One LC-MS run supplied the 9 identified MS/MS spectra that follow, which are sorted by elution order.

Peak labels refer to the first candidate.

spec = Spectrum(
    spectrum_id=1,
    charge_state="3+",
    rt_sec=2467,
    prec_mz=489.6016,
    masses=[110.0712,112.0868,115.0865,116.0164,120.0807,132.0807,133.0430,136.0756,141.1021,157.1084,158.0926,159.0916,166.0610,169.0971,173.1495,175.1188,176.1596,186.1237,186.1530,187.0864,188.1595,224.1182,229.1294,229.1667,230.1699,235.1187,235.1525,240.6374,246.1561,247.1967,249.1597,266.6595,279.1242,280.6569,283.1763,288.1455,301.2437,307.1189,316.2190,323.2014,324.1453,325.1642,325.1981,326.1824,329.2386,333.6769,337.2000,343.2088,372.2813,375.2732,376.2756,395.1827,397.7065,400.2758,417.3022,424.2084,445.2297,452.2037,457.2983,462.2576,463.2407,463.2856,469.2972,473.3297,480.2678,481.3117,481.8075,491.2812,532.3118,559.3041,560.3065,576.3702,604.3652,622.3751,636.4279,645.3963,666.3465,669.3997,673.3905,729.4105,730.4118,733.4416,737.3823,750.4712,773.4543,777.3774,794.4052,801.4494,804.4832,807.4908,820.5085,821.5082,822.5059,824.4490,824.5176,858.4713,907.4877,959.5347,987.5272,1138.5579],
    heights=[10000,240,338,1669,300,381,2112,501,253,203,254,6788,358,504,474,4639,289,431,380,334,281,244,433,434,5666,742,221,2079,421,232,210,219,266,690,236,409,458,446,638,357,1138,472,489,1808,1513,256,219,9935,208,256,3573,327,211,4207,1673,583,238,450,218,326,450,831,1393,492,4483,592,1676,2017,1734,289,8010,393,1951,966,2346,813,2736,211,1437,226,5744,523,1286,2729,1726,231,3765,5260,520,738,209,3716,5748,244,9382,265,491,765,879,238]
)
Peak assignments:
175.1188 → y_1
246.1561 → y_2
343.2088 → y_3
480.2678 → y_4
240.6374 → y_4 2+
666.3465 → y_5
333.6769 → y_5 2+
737.3823 → y_6
794.4052 → y_7
397.7065 → y_7 2+
907.4877 → y_8
1138.5579 → y_10
329.2386 → b_1
400.2758 → b_2
560.3065 → b_3
673.3905 → b_4
730.4118 → b_5
801.4494 → b_6
987.5272 → b_7
157.1084 → y_1-H2O
158.0926 → y_1-NH3
229.1294 → y_2-NH3
325.1981 → y_3-H2O
326.1824 → y_3-NH3
462.2576 → y_4-H2O
463.2407 → y_4-NH3
325.1642 → y_5-NH3 2+
777.3774 → y_7-NH3
301.2437 → a_1
372.2813 → a_2
532.3118 → a_3
645.3963 → a_4
773.4543 → a_6
959.5347 → a_7
141.1021 → int(PA-CO)
169.0971 → int(PA)
235.1187 → int(HP)
324.1453 → int(WH)
395.1827 → int(AWH)
452.2037 → int(GAWH)
110.0712 → H immonium
112.0868 → R-NH3 immonium
133.0430 → C(cam) immonium
159.0916 → W immonium
230.1699 → cleaved tag
Best hit: (+229.16)-VAC(+57.02)IGAWHPAR
Certainty: 0.99
Also possible: none found
Modifications: a TMT 6/10/11-plex tag on the N-terminus and carbamidomethylation on C3
Molecular formula: C63[13C]4H104N19[15N]O15S
Bonds covered: 10 of 10
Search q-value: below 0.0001
Order not fixed by the main ion series: none

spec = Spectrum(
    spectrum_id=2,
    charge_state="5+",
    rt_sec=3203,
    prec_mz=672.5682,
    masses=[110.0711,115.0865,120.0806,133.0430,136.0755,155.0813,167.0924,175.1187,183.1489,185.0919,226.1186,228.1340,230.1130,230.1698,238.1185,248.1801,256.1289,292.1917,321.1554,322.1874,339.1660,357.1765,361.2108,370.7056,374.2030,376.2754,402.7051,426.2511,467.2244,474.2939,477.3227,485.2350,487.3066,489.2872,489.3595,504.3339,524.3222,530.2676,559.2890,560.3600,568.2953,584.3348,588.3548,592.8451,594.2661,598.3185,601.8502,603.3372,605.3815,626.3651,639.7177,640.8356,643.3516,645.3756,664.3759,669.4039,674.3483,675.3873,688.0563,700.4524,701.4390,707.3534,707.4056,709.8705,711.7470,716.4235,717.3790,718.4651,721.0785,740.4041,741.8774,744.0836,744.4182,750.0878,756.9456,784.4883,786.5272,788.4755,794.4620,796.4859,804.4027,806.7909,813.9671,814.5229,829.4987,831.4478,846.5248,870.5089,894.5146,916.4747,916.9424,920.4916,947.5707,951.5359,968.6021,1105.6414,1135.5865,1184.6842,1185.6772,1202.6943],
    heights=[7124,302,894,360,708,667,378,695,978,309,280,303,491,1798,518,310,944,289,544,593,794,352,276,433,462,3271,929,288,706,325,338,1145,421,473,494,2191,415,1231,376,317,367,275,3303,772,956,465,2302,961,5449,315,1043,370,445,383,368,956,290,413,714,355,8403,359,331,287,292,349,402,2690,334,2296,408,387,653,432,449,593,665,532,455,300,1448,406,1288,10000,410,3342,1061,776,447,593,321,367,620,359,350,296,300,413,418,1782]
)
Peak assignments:
175.1187 → y_1
594.2661 → y_6
707.3534 → y_7
804.4027 → y_8
402.7051 → y_8 2+
741.8774 → y_16 2+
361.2108 → b_1
474.2939 → b_2
603.3372 → b_3
716.4235 → b_4
831.4478 → b_5
707.4056 → b_8 2+
756.9456 → b_9 2+
813.9671 → b_10 2+
870.5089 → b_11 2+
626.3651 → b_12 3+
645.3756 → b_13 3+
664.3759 → b_14 3+
688.0563 → b_15 3+
721.0785 → b_16 3+
750.0878 → b_17 3+
806.7909 → b_19 3+
530.2676 → y_6-CH4SO
643.3516 → y_7-CH4SO
740.4041 → y_8-CH4SO
370.7056 → y_8-CH4SO 2+
228.1340 → int(GAV)
796.4859 → int(PQK(+229.16)VN)
110.0711 → H immonium
230.1698 → cleaved tag
Best hit: (+229.16)-MLEIDPQK(+229.16)VNIHGGAVSLGHPIGM(+15.99)SGAR
Certainty: 0.99
Also possible: none found
Modifications: a TMT 6/10/11-plex tag on the N-terminus, a TMT 6/10/11-plex tag on K8 and oxidation on M24
Molecular formula: C140[13C]8H246N40[15N]2O42S2
Bonds covered: 20 of 27
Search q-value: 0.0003
Source protein: Acetyl-CoA acetyltransferase, mitochondrial (Acat1, Q8QZT1)
Order not fixed by the main ion series: P6-K8, L18-G19, G23-A27
Further peaks fit a co-eluting peptide: (+229.16)-TGTVLIPGTTQLTQK(+229.16), charge 3, m/z 672.74; its peaks: y_1 376.2754, b_3 489.2872, y_2 504.3339, b_4 588.3548, y_3 605.3815, b_5 701.4390, y_4 718.4651, b_6 814.5229, y_5 846.5248, y_6 947.5707, b_8 968.6021, y_8 1105.6414, y_9 1202.6943

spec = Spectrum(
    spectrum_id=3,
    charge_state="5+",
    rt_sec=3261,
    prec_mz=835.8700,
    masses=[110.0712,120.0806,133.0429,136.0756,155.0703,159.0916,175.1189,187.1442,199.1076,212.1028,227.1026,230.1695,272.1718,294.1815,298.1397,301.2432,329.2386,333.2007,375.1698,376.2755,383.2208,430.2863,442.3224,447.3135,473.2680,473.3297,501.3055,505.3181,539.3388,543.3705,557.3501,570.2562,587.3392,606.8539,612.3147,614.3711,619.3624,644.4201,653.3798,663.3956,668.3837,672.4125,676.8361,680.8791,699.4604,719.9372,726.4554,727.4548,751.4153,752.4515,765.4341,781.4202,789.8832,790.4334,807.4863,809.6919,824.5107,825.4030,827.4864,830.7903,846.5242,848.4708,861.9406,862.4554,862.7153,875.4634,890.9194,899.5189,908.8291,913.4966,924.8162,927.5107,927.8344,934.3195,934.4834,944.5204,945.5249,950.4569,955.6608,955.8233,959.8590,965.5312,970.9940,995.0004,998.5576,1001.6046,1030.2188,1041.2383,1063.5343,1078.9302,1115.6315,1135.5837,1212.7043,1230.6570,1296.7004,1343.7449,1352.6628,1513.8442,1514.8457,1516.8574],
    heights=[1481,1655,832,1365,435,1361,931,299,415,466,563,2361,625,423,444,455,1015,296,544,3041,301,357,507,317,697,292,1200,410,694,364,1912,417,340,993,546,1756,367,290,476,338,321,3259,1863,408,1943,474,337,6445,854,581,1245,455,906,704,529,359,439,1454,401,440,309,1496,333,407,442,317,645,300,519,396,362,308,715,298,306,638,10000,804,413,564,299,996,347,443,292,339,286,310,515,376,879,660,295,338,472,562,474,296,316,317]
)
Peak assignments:
376.2755 → y_1
1212.7043 → y_8
606.8539 → y_8 2+
663.3956 → y_9 2+
719.9372 → y_10 2+
1513.8442 → y_22 2+
329.2386 → b_1
442.3224 → b_2
875.4634 → b_19 3+
301.2432 → a_1
110.0712 → H immonium
133.0429 → C(cam) immonium
230.1695 → cleaved tag
Best hit: (+229.16)-VIC(+57.02)ILSHPIK(+229.16)NTNDANSC(+57.02)QIIIPQNQVNRK(+229.16)
Certainty: 0.90
Also possible: none found
Modifications: a TMT 6/10/11-plex tag on the N-terminus, carbamidomethylation on C3, a TMT 6/10/11-plex tag on K10, carbamidomethylation on C18 and a TMT 6/10/11-plex tag on K30
Molecular formula: C172[13C]12H311N50[15N]3O52S2
Bonds covered: 8 of 29
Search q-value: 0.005
Source protein: Rab GDP dissociation inhibitor beta (Gdi2, Q61598)
Order not fixed by the main ion series: C3-P8, I9-Q19, P23-R29

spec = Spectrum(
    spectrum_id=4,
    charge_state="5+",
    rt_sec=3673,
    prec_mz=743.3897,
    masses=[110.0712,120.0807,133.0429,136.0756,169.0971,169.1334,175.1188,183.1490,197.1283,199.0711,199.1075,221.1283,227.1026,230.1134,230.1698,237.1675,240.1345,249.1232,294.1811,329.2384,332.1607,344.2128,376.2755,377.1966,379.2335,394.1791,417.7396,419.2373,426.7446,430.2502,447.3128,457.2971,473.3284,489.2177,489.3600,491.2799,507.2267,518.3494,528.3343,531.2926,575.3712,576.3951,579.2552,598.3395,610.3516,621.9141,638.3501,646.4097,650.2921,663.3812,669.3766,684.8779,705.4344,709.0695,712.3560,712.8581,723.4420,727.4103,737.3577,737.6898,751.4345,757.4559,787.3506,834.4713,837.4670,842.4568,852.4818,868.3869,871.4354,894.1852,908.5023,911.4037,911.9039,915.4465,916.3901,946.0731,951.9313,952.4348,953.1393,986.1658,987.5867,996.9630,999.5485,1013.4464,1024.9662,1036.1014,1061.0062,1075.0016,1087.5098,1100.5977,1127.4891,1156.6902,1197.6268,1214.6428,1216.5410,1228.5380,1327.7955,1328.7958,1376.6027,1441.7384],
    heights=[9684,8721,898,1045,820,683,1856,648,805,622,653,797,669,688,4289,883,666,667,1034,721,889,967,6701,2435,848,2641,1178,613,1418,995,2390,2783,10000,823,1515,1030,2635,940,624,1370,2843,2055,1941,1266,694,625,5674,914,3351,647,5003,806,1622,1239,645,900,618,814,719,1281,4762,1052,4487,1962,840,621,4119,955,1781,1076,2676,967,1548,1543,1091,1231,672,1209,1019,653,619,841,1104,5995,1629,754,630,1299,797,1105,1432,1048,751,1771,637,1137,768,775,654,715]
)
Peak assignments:
376.2755 → y_1
473.3284 → y_2
237.1675 → y_2 2+
757.4559 → y_4
379.2335 → y_4 2+
663.3812 → y_13 3+
709.0695 → y_14 3+
344.2128 → b_1
457.2971 → b_2
669.3766 → b_4
871.4354 → b_6
1087.5098 → b_8
915.4465 → b_20 3+
953.1393 → b_21 3+
986.1658 → b_22 3+
110.0712 → H immonium
120.0807 → F immonium
133.0429 → C(cam) immonium
230.1698 → cleaved tag
Best hit: (+229.16)-NLPDSDSEEC(+57.02)LVHGDFK(+229.16)LDNIVFHPK(+229.16)
Certainty: 0.99
Also possible: none found
Modifications: a TMT 6/10/11-plex tag on the N-terminus, carbamidomethylation on C10, a TMT 6/10/11-plex tag on K17 and a TMT 6/10/11-plex tag on K26
Molecular formula: C157[13C]12H261N38[15N]3O50S
Bonds covered: 12 of 25
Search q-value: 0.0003
Source protein: Acyl-CoA dehydrogenase family member 11 (Acad11, Q80XL6)
Order not fixed by the main ion series: P3-D4, S5-D6, S7-E8, E9-V12, G14-N20, F23-H24
Further peaks fit a co-eluting peptide: (+229.16)-GFGFITFTNPEHASDAMR, charge 3, m/z 743.03; its peaks: y_1 175.1188, y_3 377.1966, b_3 491.2799, y_5 579.2552, b_4 638.3501, y_6 650.2921, b_5 751.4345, y_7 787.3506, b_6 852.4818, y_8 916.3901, b_7 999.5485, y_9 1013.4464, b_8 1100.5977, y_10 1127.4891, b_9 1214.6428, y_11 1228.5380

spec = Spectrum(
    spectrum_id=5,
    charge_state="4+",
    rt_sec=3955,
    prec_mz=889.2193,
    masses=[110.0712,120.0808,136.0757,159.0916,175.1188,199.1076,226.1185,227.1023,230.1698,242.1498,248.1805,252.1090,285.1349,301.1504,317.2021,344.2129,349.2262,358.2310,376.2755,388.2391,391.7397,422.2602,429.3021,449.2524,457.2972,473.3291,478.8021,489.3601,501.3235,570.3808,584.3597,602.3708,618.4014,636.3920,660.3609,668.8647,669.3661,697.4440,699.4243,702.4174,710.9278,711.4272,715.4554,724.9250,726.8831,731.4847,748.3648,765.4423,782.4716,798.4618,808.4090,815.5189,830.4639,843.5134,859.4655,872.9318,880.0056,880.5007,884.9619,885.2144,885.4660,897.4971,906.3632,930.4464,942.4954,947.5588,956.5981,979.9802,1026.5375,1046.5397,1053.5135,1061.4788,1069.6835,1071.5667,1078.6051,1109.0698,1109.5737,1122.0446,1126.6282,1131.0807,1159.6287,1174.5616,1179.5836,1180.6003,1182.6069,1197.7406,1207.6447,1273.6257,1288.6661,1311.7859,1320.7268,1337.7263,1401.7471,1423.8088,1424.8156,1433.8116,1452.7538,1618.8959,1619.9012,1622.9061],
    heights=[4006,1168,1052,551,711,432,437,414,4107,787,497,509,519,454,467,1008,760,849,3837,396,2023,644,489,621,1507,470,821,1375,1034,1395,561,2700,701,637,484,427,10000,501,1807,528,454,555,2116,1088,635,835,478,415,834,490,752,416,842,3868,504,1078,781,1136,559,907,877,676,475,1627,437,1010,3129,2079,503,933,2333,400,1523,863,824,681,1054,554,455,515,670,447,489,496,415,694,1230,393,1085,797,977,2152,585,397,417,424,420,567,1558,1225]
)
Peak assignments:
376.2755 → y_1
782.4716 → y_4
391.7397 → y_4 2+
897.4971 → y_5
449.2524 → y_5 2+
1026.5375 → y_6
1337.7263 → y_9
669.3661 → y_9 2+
1452.7538 → y_10
726.8831 → y_10 2+
808.4090 → y_11 2+
872.9318 → y_12 2+
930.4464 → y_13 2+
979.9802 → y_14 2+
1053.5135 → y_15 2+
1122.0446 → y_16 2+
748.3648 → y_16 3+
317.2021 → b_1
388.2391 → b_2
501.3235 → b_3
602.3708 → b_4
715.4554 → b_5
843.5134 → b_6
956.5981 → b_7
1069.6835 → b_8
1197.7406 → b_9
1311.7859 → b_10
724.9250 → b_11 2+
798.4618 → b_12 2+
1109.0698 → b_17 2+
765.4423 → y_4-NH3
660.3609 → y_9-H2O 2+
584.3597 → b_4-H2O
697.4440 → b_5-H2O
473.3291 → a_3
815.5189 → a_6
884.9619 → prec-NH3 4+
199.1076 → int(PT)
242.1498 → int(IQ)
252.1090 → int(NH)
285.1349 → int(HF)
110.0712 → H immonium
120.0808 → F immonium
136.0757 → Y immonium
230.1698 → cleaved tag
885.2144 → prec-NH3 4+ 13C
885.4660 → prec-NH3 4+ 13C2
1109.5737 → b_17 2+ 13C
Best hit: (+229.16)-SALTIQLIQNHFVDEYDPTIEDSYRK(+229.16)
Certainty: 0.99
Also possible: none found
Modifications: a TMT 6/10/11-plex tag on the N-terminus and a TMT 6/10/11-plex tag on K26
Molecular formula: C154[13C]8H251N37[15N]2O50
Bonds covered: 21 of 25
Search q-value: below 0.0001
Order not fixed by the main ion series: P18-I20, S23-R25

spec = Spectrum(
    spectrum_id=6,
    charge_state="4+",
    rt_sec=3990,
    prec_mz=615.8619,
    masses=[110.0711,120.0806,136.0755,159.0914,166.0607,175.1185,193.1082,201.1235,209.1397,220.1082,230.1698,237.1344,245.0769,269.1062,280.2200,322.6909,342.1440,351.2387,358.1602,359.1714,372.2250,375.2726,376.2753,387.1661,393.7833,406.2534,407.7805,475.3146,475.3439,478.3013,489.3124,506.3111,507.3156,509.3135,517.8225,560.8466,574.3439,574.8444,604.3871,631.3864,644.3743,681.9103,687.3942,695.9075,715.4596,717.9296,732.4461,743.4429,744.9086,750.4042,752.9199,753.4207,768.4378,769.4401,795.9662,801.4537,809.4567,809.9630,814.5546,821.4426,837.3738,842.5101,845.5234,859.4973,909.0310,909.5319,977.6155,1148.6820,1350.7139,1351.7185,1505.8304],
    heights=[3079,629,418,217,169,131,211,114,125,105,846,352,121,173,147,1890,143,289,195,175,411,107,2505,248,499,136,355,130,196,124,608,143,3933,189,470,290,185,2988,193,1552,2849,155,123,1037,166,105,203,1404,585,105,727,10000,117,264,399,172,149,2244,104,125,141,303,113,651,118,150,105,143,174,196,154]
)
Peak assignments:
376.2753 → y_1
507.3156 → y_2
644.3743 → y_3
322.6909 → y_3 2+
743.4429 → y_4
372.2250 → y_4 2+
842.5101 → y_5
478.3013 → y_6 2+
351.2387 → b_2 2+
814.5546 → b_3
407.7805 → b_3 2+
977.6155 → b_4
489.3124 → b_4 2+
517.8225 → b_5 2+
1148.6820 → b_6
574.8444 → b_6 2+
631.3864 → b_7 2+
695.9075 → b_8 2+
1505.8304 → b_9
753.4207 → b_9 2+
809.9630 → b_10 2+
859.4973 → b_11 2+
909.0310 → b_12 2+
509.3135 → b_5-NH3 2+
687.3942 → b_8-NH3 2+
744.9086 → b_9-NH3 2+
801.4537 → b_10-NH3 2+
209.1397 → int(VH-CO)
237.1344 → int(VH)
245.0769 → int(ED)
269.1062 → int(HM)
358.1602 → int(IED)
110.0711 → H immonium
136.0755 → Y immonium
230.1698 → cleaved tag
909.5319 → b_12 2+ 13C
Best hit: (+229.16)-K(+229.16)NIYGNIEDLVVHMK(+229.16)
Certainty: 0.99
Also possible: none found
Modifications: a TMT 6/10/11-plex tag on the N-terminus, a TMT 6/10/11-plex tag on K1 and a TMT 6/10/11-plex tag on K15
Molecular formula: C103[13C]12H189N24[15N]3O29S
Bonds covered: 13 of 14
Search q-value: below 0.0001
Source protein: Alkyldihydroxyacetonephosphate synthase, peroxisomal (Agps, Q8C0I1)
Order not fixed by the main ion series: K1-N2

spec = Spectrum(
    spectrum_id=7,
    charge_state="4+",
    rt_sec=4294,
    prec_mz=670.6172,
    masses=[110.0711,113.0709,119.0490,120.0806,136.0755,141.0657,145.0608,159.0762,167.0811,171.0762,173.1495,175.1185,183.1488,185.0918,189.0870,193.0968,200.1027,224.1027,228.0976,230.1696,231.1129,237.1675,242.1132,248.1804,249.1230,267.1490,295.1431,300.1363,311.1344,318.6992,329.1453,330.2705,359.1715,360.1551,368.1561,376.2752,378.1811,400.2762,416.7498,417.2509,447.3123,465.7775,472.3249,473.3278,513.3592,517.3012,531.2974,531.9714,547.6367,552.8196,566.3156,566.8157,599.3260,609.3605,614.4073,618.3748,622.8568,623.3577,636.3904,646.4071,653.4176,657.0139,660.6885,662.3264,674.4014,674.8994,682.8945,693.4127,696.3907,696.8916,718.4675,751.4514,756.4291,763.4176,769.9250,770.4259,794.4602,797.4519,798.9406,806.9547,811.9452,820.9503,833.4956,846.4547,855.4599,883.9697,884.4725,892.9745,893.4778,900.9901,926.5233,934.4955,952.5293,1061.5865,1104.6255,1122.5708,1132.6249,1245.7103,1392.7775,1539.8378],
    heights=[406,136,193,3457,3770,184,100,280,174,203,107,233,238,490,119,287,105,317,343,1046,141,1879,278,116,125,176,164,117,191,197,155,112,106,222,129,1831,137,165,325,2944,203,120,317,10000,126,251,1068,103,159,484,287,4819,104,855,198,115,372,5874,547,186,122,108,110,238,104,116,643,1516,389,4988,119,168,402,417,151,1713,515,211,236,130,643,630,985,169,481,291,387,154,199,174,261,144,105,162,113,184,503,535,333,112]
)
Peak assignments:
376.2752 → y_1
473.3278 → y_2
237.1675 → y_2 2+
636.3904 → y_3
318.6992 → y_3 2+
693.4127 → y_4
794.4602 → y_5
952.5293 → y_7
718.4675 → b_2
833.4956 → b_3
417.2509 → b_3 2+
465.7775 → b_4 2+
1061.5865 → b_5
531.2974 → b_5 2+
1132.6249 → b_6
566.8157 → b_6 2+
1245.7103 → b_7
623.3577 → b_7 2+
1392.7775 → b_8
696.8916 → b_8 2+
1539.8378 → b_9
770.4259 → b_9 2+
820.9503 → b_10 2+
892.9745 → b_12 2+
811.9452 → b_10-H2O 2+
855.4599 → b_11-H2O 2+
883.9697 → b_12-H2O 2+
934.4955 → b_13-H2O 2+
1104.6255 → a_6
141.0657 → int(GT-H2O)
145.0608 → int(SG)
159.0762 → int(GT)
171.0762 → int(TS-H2O)
189.0870 → int(TS)
231.1129 → int(FT-H2O)
249.1230 → int(FT)
267.1490 → int(FF-CO)
295.1431 → int(FF)
300.1363 → int(PMA)
120.0806 → F immonium
136.0755 → Y immonium
230.1696 → cleaved tag
884.4725 → b_12-H2O 2+ 13C
893.4778 → b_12 2+ 13C
Best hit: (+229.16)-MK(+229.16)DPMAIFFTSGTTGYPK(+229.16)
Certainty: 0.99
Also possible: none found
Modifications: a TMT 6/10/11-plex tag on the N-terminus, a TMT 6/10/11-plex tag on K2 and a TMT 6/10/11-plex tag on K18
Molecular formula: C115[13C]12H198N23[15N]3O32S2
Bonds covered: 16 of 17
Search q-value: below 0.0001
Source protein: Acyl-coenzyme A synthetase ACSM1, mitochondrial (Acsm1, Q91VA0)
Order not fixed by the main ion series: M1-K2

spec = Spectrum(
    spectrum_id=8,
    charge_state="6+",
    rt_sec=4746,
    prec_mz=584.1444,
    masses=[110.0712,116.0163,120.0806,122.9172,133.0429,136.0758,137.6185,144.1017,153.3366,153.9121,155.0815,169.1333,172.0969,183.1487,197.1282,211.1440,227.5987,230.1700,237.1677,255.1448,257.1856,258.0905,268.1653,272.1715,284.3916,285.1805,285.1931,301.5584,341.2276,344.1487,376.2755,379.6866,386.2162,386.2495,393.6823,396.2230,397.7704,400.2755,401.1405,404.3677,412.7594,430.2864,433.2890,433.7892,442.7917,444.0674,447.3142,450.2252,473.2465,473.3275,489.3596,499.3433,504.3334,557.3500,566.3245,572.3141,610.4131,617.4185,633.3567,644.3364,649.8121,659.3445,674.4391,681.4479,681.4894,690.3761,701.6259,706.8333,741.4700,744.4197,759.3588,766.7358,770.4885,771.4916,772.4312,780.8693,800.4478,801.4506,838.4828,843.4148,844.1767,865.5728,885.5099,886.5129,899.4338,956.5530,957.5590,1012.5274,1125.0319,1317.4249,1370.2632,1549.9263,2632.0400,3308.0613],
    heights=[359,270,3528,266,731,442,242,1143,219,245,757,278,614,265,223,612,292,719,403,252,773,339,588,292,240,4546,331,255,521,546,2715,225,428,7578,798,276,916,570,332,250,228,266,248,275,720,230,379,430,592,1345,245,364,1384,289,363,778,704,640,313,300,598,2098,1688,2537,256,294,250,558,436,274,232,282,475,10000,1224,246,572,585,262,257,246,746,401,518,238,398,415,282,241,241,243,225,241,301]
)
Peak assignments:
376.2755 → y_1
473.3275 → y_2
237.1677 → y_2 2+
633.3567 → y_3
344.1487 → b_3 2+
393.6823 → b_4 2+
899.4338 → b_5
450.2252 → b_5 2+
1012.5274 → b_6
649.8121 → b_9 2+
706.8333 → b_10 2+
110.0712 → H immonium
120.0806 → F immonium
133.0429 → C(cam) immonium
230.1700 → cleaved tag
Best hit: (+229.16)-C(+57.02)HC(+57.02)VILNDGNFIPVLGFGTALPLEC(+57.02)PK(+229.16)
Certainty: 0.90
Also possible: none found
Modifications: a TMT 6/10/11-plex tag on the N-terminus, carbamidomethylation on C1, carbamidomethylation on C3, carbamidomethylation on C25 and a TMT 6/10/11-plex tag on K27
Molecular formula: C152[13C]8H253N37[15N]2O42S3
Bonds covered: 9 of 26
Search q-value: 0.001
Source protein: Aldo-keto reductase family 1 member C21 (Akr1c21, Q91WR5)
Order not fixed by the main ion series: C1-C3, N7-G9, F11-E24

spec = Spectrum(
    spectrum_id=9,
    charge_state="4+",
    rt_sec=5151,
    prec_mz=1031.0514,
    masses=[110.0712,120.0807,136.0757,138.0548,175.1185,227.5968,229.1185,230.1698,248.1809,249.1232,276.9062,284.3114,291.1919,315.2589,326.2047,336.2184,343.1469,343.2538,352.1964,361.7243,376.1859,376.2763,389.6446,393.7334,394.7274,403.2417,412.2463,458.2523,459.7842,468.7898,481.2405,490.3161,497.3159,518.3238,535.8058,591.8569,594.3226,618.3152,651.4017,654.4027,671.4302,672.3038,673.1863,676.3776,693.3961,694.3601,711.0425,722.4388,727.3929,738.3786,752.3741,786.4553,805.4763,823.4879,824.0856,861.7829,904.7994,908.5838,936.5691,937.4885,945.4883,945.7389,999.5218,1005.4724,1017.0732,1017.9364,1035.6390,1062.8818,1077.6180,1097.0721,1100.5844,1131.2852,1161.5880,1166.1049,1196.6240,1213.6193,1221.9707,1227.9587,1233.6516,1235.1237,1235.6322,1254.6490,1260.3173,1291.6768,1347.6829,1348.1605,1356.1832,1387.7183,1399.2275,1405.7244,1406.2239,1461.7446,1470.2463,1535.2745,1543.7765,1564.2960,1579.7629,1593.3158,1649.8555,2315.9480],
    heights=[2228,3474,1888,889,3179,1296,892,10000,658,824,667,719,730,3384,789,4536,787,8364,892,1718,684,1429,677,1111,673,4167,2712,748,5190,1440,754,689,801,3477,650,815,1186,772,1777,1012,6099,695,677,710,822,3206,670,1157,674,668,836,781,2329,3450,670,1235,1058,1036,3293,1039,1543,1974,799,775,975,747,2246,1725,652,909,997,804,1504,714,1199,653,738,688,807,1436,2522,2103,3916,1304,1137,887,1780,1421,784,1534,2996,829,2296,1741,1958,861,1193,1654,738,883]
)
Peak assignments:
175.1185 → y_1
671.4302 → y_6
336.2184 → y_6 2+
786.4553 → y_7
393.7334 → y_7 2+
458.2523 → y_8 2+
1387.7183 → y_12
694.3601 → y_12 2+
1097.0721 → y_17 2+
1161.5880 → y_18 2+
1235.1237 → y_19 2+
1291.6768 → y_20 2+
1356.1832 → y_21 2+
1405.7244 → y_22 2+
937.4885 → y_22 3+
1470.2463 → y_23 2+
1543.7765 → y_24 2+
1593.3158 → y_25 2+
1649.8555 → y_26 2+
1227.9587 → y_30 3+
1260.3173 → y_31 3+
945.4883 → y_31 4+
343.2538 → b_1
651.4017 → b_4
722.4388 → b_5
823.4879 → b_6
936.5691 → b_7
1035.6390 → b_8
654.4027 → y_6-NH3
1347.6829 → y_21-NH3 2+
1461.7446 → y_23-NH3 2+
1535.2745 → y_24-NH3 2+
805.4763 → b_6-H2O
315.2589 → a_1
229.1185 → int(EV)
376.1859 → int(VFE)
481.2405 → int(PPNAT)
594.3226 → int(PPNATL)
120.0807 → F immonium
230.1698 → cleaved tag
945.7389 → y_31 4+ 13C
1235.6322 → y_19 2+ 13C
1406.2239 → y_22 2+ 13C
Best hit: (+229.16)-IPPNATLVFEVELFEFK(+229.16)GEDLTEEEDGGIIRR
Certainty: 0.99
Also possible: none found
Modifications: a TMT 6/10/11-plex tag on the N-terminus and a TMT 6/10/11-plex tag on K17
Molecular formula: C181[13C]8H296N42[15N]2O58
Bonds covered: 19 of 31
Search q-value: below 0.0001
Source protein: Peptidyl-prolyl cis-trans isomerase FKBP4 (Fkbp4, P30416)
Order not fixed by the main ion series: P3-N4, F16-D20, L21-E24, G27-R31

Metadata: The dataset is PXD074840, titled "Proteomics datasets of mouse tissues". Sample: Mus musculus. Peptides were produced with trypsin as the protease. Spectra from Orbitrap Exploris 240, fragmentation method HCD.